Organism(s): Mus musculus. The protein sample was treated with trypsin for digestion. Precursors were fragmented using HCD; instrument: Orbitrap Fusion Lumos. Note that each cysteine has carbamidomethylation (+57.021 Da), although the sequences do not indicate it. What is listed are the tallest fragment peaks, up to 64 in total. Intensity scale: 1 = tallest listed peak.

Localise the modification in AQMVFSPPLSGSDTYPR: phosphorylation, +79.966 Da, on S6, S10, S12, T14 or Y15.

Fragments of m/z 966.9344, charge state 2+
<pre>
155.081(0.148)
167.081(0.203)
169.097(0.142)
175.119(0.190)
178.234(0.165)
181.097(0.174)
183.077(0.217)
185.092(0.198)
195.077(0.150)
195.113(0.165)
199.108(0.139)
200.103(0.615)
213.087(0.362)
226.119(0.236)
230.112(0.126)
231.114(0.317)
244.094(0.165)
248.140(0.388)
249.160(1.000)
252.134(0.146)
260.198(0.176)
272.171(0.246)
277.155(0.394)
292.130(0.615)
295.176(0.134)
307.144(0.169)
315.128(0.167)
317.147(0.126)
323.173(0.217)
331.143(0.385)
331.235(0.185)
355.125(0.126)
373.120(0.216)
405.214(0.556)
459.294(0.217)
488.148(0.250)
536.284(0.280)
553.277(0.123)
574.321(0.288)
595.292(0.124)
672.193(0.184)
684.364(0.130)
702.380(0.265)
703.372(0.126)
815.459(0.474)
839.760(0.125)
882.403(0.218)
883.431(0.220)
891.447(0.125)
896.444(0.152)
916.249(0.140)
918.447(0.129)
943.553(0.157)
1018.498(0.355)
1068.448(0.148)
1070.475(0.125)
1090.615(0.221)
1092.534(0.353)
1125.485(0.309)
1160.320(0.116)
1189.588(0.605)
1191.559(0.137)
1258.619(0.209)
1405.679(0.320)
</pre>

The modification must be on S6, not on S10, to fit y8 at 882.403, y10 at 1092.534 and y11 at 1189.588. Modification at S6 explains y8 at 882.403, y10 at 1092.534 and y11 at 1189.588; modification at S12 does not. y4 at 536.284, y10 at 1092.534 and y11 at 1189.588 can be matched with the modification on S6, but not with it on T14. The site is S6, and the peptide is written AQMVFS(ph)PPLSGSDTYPR.

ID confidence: 0.99
Peak identities: {"200.103": "b2", "1189.588": "y11", "331.143": "b3", "1092.534": "y10", "1405.679": "y13-98", "536.284": "y4", "272.171": "y2", "882.403": "y8", "183.077": "b2-17", "175.119": "y1", "595.292": "y11^2"}